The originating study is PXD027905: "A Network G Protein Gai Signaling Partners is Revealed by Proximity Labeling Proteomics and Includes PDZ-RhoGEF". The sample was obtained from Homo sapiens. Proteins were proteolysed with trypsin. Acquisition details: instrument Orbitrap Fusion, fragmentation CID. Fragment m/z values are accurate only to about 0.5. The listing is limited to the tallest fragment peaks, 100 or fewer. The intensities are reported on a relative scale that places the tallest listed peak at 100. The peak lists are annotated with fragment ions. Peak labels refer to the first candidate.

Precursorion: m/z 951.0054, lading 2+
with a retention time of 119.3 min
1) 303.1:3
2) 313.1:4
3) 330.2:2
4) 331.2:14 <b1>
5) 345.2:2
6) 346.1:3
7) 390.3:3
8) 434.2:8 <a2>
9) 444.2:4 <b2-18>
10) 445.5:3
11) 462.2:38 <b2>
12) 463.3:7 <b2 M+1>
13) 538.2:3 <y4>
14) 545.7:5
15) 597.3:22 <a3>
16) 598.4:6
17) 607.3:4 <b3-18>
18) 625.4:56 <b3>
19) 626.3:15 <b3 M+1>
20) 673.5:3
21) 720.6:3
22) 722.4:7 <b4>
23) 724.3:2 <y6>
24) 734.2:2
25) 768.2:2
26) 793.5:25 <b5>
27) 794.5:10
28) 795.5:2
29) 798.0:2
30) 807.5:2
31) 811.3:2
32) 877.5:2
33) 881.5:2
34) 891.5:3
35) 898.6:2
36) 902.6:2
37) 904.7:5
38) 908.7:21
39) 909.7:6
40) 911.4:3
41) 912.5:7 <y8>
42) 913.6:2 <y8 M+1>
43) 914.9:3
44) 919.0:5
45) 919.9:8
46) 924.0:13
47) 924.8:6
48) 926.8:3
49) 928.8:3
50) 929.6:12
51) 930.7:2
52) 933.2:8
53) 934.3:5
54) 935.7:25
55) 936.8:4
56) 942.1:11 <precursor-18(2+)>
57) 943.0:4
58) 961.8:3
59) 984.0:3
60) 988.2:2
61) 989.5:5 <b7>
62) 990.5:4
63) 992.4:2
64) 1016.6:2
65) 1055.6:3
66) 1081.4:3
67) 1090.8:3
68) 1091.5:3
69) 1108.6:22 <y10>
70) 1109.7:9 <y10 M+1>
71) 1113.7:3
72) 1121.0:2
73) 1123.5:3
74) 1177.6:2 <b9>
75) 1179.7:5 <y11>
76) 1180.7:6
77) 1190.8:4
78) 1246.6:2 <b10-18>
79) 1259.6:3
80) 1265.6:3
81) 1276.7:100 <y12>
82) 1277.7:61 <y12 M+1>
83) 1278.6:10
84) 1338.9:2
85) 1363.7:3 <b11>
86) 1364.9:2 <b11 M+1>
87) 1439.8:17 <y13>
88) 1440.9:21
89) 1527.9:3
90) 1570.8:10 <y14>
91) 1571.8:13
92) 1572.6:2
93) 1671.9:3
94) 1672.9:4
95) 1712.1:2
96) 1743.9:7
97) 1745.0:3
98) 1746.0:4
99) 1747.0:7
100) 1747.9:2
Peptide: (tmt)-TMYPAPVTSSVYLSR - 0.99
Error: -0.3 ppm
Bonds covered: 8 of 14
Taxon: Homo sapiens
Order taken from the database: P6-V7, T8-S9, S10-V11, Y12-R15